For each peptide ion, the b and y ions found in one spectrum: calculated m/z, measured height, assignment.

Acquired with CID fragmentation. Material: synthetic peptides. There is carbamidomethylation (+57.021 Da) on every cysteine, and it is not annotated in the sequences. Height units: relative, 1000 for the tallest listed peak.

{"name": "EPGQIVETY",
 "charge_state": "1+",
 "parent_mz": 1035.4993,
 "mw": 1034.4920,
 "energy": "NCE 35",
 "productMz": [412.171, 412.183, 511.240, 525.267, 624.324, 624.335, 752.383, 753.378, 809.404, 854.425, 906.457],
 "RelativeIntensity": [65, 65, 69, 245, 726, 726, 49, 733, 154, 1000, 62],
 "label": ["y3", "b4", "y4", "b5", "y5", "b6", "y6", "b7", "y7", "b8", "y8"]}

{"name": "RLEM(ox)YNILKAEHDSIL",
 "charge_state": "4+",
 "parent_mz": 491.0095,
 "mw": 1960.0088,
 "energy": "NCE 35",
 "productMz": [200.121, 245.186, 270.192, 273.639, 292.656, 304.831, 355.171, 357.177, 380.220, 399.235, 412.192, 416.897, 447.245, 456.743, 459.911, 468.734, 472.589, 505.598, 513.285, 525.276, 543.940, 546.270, 564.615, 569.827, 572.951, 584.304, 589.324, 610.645, 624.842, 626.848, 689.363, 708.380, 709.334, 713.346, 757.893, 784.384, 815.406, 823.377, 858.922, 912.479, 936.461, 1049.545, 1377.719],
 "RelativeIntensity": [1, 4, 7, 6, 1, 1, 5, 2, 6, 7, 34, 8, 45, 7, 10, 48, 60, 3, 61, 25, 21, 34, 5, 88, 117, 3, 9, 1000, 6, 61, 2, 28, 8, 2, 1, 2, 4, 11, 16, 1, 7, 3, 1],
 "label": ["b3^2", "y2", "b2", "b4^2", "y5^2", "y8^3", "b5^2", "y6^2", "y10^3", "b3", "b6^2", "b10^3", "y4", "y8^2", "b11^3", "b7^2", "y12^3", "b12^3", "y9^2", "b8^2", "b13^3", "b4", "y14^3", "y10^2", "b14^3", "y5", "b9^2", "b15^3", "b10^2", "y11^2", "b11^2", "y12^2", "b5", "y6", "b12^2", "y7", "b13^2", "b6", "b14^2", "y8", "b7", "b8", "b11"]}

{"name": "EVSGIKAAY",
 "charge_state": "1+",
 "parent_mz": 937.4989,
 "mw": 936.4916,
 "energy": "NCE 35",
 "productMz": [316.150, 324.155, 373.172, 452.250, 486.256, 565.334, 614.351, 622.356, 685.388, 709.388, 756.425, 808.456],
 "RelativeIntensity": [3, 11, 29, 273, 239, 30, 98, 77, 671, 186, 1000, 65],
 "label": ["b3", "y3", "b4", "y4", "b5", "y5", "b6", "y6", "b7", "y7", "b8", "y8"]}

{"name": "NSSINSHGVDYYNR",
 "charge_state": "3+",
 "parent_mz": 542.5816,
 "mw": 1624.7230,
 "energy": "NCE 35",
 "productMz": [175.119, 202.082, 226.616, 289.114, 289.162, 308.148, 365.661, 370.670, 399.180, 402.198, 415.196, 443.706, 448.715, 452.225, 506.228, 512.236, 516.241, 555.752, 603.273, 612.773, 615.289, 669.291, 669.315, 726.313, 730.315, 740.332, 797.354, 829.384, 886.405, 896.422, 1011.449, 1023.464, 1110.496, 1224.539],
 "RelativeIntensity": [8, 210, 6, 56, 56, 25, 57, 4, 3, 23, 7, 9, 68, 120, 46, 49, 38, 98, 4, 696, 130, 1000, 1000, 6, 277, 5, 4, 15, 75, 13, 5, 3, 2, 1],
 "label": ["y1", "b2", "y3^2", "b3", "y2", "y4^2", "y5^2", "b7^2", "b8^2", "b4", "y6^2", "y7^2", "b9^2", "y3", "b10^2", "y8^2", "b5", "y9^2", "b6", "y10^2", "y4", "b12^2", "y11^2", "b13^2", "y5", "b7", "b8", "y6", "y7", "b9", "b10", "y8", "y9", "y10"]}

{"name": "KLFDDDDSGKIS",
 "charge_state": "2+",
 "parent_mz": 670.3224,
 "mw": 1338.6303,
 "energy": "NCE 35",
 "productMz": [219.134, 242.186, 347.229, 361.172, 367.671, 389.255, 404.250, 418.685, 425.185, 468.701, 476.199, 491.282, 497.212, 504.282, 549.733, 561.259, 606.275, 606.309, 617.801, 619.309, 721.336, 734.336, 836.363, 849.362, 936.395, 951.390, 993.416, 1098.459, 1121.511, 1211.543, 1234.595],
 "RelativeIntensity": [18, 23, 10, 3, 1, 25, 13, 1, 1, 3, 2, 131, 4, 147, 2, 153, 55, 55, 1000, 89, 66, 76, 124, 213, 72, 40, 248, 95, 298, 89, 1],
 "label": ["y2", "b2", "y3", "y7^2", "b6^2", "b3", "y4", "y8^2", "b7^2", "b8^2", "y9^2", "y5", "b9^2", "b4", "y10^2", "b10^2", "y11^2", "y6", "b11^2", "b5", "y7", "b6", "y8", "b7", "b8", "y9", "b9", "y10", "b10", "y11", "b11"]}